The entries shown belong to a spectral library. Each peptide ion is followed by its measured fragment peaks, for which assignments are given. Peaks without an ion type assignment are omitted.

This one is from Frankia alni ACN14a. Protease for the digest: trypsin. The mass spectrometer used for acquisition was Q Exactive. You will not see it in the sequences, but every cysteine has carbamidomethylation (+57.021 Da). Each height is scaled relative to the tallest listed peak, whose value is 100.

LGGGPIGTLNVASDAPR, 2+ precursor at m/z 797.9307
127.087	3	GP-CO internal
143.117	2	a2
155.081	5	GP internal
171.113	4	b2
175.119	8	y1
183.149	24	PI-CO internal
211.144	7	PI internal
212.103	9	GGP internal
228.133	2	b3
255.145	5	y2-NH3
257.161	4	a4
268.165	5	GPI internal
269.125	5	GGGP internal
272.171	12	y2
285.156	7	b4
325.187	4	GGPI internal
327.202	5	LNV internal
343.209	33	y3
354.214	22	a5
382.210	18	b5
428.250	2	TLNV internal
467.298	23	a6
477.287	3	b6-H2O
495.293	8	b6
545.268	14	y5
596.336	2	PIGTLN internal
616.305	33	y6
635.351	9	b8-H2O
646.853	9	y13-H2O²⁺
655.857	17	y13²⁺
675.364	4	y14-H2O²⁺
684.370	3	y14²⁺
703.872	3	y15-H2O²⁺
715.373	16	y7
732.384	2	y16-H2O²⁺
748.441	5	b9-H2O
788.926	4	parent-H2O²⁺
812.394	3	y8-NH3
829.415	38	y8
880.480	2	b10
942.500	30	y9
979.555	2	b11
1043.548	33	y10
1082.558	11	y11-H2O
1100.570	100	y11
1213.655	11	y12
1310.708	9	y13
Estimated confidence: almost certain

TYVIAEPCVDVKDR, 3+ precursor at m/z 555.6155
136.076	10	immonium Y
157.134	6	IA-CO internal
173.092	7	AE-CO internal
175.119	11	y1
185.129	13	IA internal
185.165	21	VI-CO internal
201.087	8	AE internal
213.160	15	VI internal
230.096	4	PC-CO internal
235.144	4	YV-CO internal
237.124	100	a2
258.091	8	PC internal
263.139	2	YV internal
265.118	44	b2
284.197	10	VIA internal
290.147	3	y2
314.171	4	IAE internal
357.160	2	PCV internal
364.186	7	b3
413.240	2	VIAE internal
418.241	4	y3
446.222	5	y7²⁺
472.189	3	PCVD internal
494.748	70	y8²⁺
517.309	10	y4
550.265	16	y9-H2O²⁺
594.790	5	y10²⁺
632.337	13	y5
651.327	4	y11²⁺
651.831	4	y11²⁺ isotope
700.864	3	y12²⁺
731.405	11	y6
891.436	9	y7
971.467	2	y8-NH3
988.489	51	y8
1117.532	5	y9
1188.569	13	y10
Estimated confidence: almost certain

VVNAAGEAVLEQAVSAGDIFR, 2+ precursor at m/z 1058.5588
158.093	5	y1-NH3
171.113	3	AV internal
171.149	11	a2
175.119	15	y1
186.088	13	NA internal
199.144	12	b2
214.119	5	VN internal
257.124	16	NAA internal
258.106	7	EQ internal
285.155	12	VNA internal
313.187	27	b3
314.145	3	NAAG internal
322.187	12	y2
329.144	6	EQA internal
356.191	24	VNAA internal
356.230	3	a4
357.177	5	GEAV internal
384.226	20	b4
427.270	4	a5
428.211	6	EQAV internal
435.271	36	y3
438.233	5	b5-NH3
455.261	12	b5
495.256	4	b6-NH3
512.283	4	b6
550.299	6	y4
607.320	22	y5
624.299	11	b7-NH3
641.325	10	b7
678.356	22	y6
694.352	5	b8-H2O
695.337	22	b8-NH3
712.363	28	b8
748.364	3	y7-NH3
765.389	69	y7
793.423	3	b9-H2O
794.404	8	b9-NH3
811.430	14	b9
864.458	32	y8
924.515	5	b10
935.495	35	y9
1045.538	4	y10-H2O
1046.533	9	y10-NH3
1053.553	3	b11
1063.553	40	y10
1174.581	8	y11-H2O
1192.596	65	y11
1252.652	5	b13
1305.682	100	y12
1404.748	49	y13
1475.788	44	y14
1604.831	12	y15
1644.835	4	y16-NH3
1661.849	50	y16
1732.894	20	y17
1803.930	5	y18
Estimated confidence: almost certain